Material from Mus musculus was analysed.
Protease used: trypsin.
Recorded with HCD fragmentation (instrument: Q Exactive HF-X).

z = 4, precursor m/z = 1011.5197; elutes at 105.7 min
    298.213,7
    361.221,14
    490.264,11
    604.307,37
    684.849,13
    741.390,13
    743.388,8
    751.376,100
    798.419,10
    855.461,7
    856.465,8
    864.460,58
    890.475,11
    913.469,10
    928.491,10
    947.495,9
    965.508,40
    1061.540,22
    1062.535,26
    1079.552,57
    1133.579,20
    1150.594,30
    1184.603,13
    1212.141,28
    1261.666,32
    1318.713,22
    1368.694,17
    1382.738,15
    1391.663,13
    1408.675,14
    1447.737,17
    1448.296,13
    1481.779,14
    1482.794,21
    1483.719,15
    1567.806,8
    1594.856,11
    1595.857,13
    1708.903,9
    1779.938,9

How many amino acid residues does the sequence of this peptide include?
Peptide length = 36 residues.

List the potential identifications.
ALINSVQQNREDILNAGDKLTEVLEEANTLFNEVSR (confidence 99%)

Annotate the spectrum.
y6 = 751.376; y7 = 864.460; y9 = 1079.552; y8 = 965.508; y5 = 604.307; b23^2 = 1261.666; y10 = 1150.594; b22^2 = 1212.141; y9-17 = 1062.535; y9-18 = 1061.540; b13 isotope = 1482.794; b12 = 1368.694; b25^2 = 1382.738; y12 = 1408.675; b13 = 1481.779; y3 = 361.221; y12-17 = 1391.663; b12^2 = 684.849; b13^2 = 741.390; b14 isotope = 1595.857; y4 = 490.264; b14 = 1594.856; b16^2 = 890.475; b16 = 1779.938; y8-18 = 947.495; b15 = 1708.903; b3 = 298.213

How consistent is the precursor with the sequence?
The mass error is -2.7 ppm, as the calculated m/z is 1011.5225.

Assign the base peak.
The annotation at m/z 751.376 is y6, which stands for the last 6 residues (FNEVSR), charge 1+.

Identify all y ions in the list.
y3, y4, y5, y6, y7, y8, y9, y10 and y12.